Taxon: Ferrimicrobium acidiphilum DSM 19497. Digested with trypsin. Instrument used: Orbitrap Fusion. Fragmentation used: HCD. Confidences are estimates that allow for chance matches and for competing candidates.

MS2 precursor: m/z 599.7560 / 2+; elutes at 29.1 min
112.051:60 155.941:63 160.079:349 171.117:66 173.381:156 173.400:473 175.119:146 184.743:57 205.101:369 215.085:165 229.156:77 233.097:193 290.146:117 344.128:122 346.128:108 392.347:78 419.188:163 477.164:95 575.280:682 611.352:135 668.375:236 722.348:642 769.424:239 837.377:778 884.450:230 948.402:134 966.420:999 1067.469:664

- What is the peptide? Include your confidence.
  MTEDFGVEDR
Posterior probability: 0.99

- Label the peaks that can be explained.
  y8 at 966.42, y7 at 837.38, y5 at 575.28, y9 at 1067.47, y6 at 722.35, a2 at 205.10, b2 at 233.10, b2-H2O at 215.09, y3 at 419.19, y1 at 175.12, y8-H2O at 948.40, b3-H2O at 344.13, y2 at 290.15, internal TED at 346.13, b4 at 477.16